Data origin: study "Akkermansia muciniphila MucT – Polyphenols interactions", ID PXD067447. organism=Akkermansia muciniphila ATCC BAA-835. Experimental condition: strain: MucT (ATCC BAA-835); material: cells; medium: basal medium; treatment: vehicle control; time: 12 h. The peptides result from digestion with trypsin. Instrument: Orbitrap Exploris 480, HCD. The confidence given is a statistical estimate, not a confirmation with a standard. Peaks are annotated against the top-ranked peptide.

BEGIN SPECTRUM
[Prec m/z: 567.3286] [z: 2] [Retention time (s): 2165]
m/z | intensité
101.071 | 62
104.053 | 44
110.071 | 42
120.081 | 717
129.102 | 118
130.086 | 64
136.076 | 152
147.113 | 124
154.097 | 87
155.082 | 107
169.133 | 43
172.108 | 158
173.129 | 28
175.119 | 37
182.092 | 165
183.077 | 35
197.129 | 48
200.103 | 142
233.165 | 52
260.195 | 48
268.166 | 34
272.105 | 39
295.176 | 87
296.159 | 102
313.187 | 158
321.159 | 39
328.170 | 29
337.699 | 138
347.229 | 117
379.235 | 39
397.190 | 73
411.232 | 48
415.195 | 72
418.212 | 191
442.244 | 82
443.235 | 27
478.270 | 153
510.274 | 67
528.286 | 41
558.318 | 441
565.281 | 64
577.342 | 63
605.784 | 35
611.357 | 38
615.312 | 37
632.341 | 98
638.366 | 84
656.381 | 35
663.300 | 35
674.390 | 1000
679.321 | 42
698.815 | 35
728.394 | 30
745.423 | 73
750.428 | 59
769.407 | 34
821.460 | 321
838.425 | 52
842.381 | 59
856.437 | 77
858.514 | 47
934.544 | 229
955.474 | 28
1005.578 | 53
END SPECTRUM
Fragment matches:
a1: 101.071
M immonium: 104.053
F immonium: 120.081
y1-18: 129.102
y1-17: 130.086
y1: 147.113
internal PV-28: 169.133
a2: 172.108
b2-18: 182.092
b2-17: 183.077
internal PV: 197.129
b2: 200.103
y2: 260.195
b3-18: 295.176
b3-17: 296.159
b3: 313.187
internal PVM: 328.170
y6^2+: 337.699
y3: 347.229
y7^2+: 411.232
b4-18: 442.244
y4: 478.270
internal PVMSI: 528.286
precursor-18^2+: 558.318
y5: 577.342
b6-18: 638.366
b6: 656.381
y6: 674.390
b7-18: 769.407
y7: 821.460
b8-18: 856.437
y8: 934.544
y9: 1005.578
Proposed peptide: QALFPVMSIK (confidence 90%)
Modifications: none
Calculated mass: 1132.6315 Da
Explained intensity: 74%
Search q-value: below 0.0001
Protein: inorganic diphosphatase (Amuc_1225, B2URG5)
Residues: 293-302
Organism: Akkermansia muciniphila
Order taken from the database: none